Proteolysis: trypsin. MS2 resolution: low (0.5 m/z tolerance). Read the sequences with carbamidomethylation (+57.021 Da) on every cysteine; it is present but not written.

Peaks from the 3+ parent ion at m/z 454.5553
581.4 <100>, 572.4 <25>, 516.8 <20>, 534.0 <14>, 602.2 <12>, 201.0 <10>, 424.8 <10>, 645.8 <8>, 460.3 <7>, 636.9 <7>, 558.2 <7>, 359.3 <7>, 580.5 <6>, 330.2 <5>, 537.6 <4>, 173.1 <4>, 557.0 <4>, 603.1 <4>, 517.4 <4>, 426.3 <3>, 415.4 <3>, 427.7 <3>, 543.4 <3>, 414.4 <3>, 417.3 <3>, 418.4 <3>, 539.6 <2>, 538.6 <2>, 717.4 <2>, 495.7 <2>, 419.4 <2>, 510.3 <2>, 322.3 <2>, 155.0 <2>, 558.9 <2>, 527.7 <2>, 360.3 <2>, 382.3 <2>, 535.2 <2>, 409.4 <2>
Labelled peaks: b2 at 201.0; b3 at 330.2; y5++ at 359.3; y3 at 417.3; y6++ at 424.8; y7++ at 460.3; y8++ at 516.8; y9-H2O++ at 572.4; y4 at 580.5; y9++ at 581.4; y10++ at 645.8; y5 at 717.4
Possible identities:
1. AEEIAMHYLER | firm, 99%
Modified residues: none; Molecular formula: C59H92N16O19S; Precursor error: -0.3 ppm; Bond coverage: 8 of 10; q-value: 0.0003; Order taken from the database: L9-R11